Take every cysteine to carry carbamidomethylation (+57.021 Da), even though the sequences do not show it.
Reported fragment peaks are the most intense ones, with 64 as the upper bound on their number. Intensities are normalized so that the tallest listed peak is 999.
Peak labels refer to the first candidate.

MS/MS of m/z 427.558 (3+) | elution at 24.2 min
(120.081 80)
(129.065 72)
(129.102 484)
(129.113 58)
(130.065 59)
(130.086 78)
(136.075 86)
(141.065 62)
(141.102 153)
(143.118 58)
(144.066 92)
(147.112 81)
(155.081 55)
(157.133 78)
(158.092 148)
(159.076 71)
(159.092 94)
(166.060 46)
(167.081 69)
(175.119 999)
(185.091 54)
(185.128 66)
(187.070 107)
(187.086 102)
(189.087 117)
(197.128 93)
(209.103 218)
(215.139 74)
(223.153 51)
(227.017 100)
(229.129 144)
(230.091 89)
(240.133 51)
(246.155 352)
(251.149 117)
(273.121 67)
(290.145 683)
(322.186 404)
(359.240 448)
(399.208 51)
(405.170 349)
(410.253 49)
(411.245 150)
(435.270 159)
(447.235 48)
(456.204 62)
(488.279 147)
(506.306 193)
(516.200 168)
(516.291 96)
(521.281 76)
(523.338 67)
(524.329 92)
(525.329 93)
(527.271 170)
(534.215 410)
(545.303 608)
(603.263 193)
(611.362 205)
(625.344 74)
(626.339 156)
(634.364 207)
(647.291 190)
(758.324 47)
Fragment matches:
175.119 y(1) +R
290.145 y(2) +D
405.170 y(3) +D
534.215 y(4) +E
647.291 y(5) +I
185.128 b(2) +IA
322.186 b(3) +H
435.270 b(4) +L
506.306 b(5) +A
634.364 b(6) +Q
158.092 y(1)-NH3
273.121 y(2)-NH3
516.200 y(4)-H2O
758.324 y(6)-NH3
157.133 a(2)
209.103 int(AH)
223.153 int(HL-CO)
251.149 int(HL)
129.113 immonium R
Rank 1: IAHLAQIEDDR
Probability correct: 0.99
PTMs: none; Formula: C54H89N17O19; Calculated monoisotopic mass: 1279.6521 Da; Bonds covered: 9 of 10; Source protein: Structural maintenance of chromosomes flexible hinge domain-containing protein 1 (SMCHD1, A6NHR9); Protein positions: 1726-1736; Organism: Homo sapiens; Precursor neutral mass: 1279.652 Da; Stretches of unproven order: I1-A2
Further peaks fit a co-eluting peptide: DTKEEMGELAR [z=3] - y(2) 246.155, y(3) 359.240, y(4) 488.279, y(5) 545.303, b(5) 603.263

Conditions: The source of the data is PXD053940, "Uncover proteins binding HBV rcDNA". Taxon: Homo sapiens. Recorded for this sample: strain: HepG2-NTCP-K7; material: cell extract; time: 5 min; extract: streptavidin bead pull-down, urea elution. Enzymatic digestion was performed using trypsin. Instrument used: Orbitrap Exploris 480. Fragmentation used: HCD.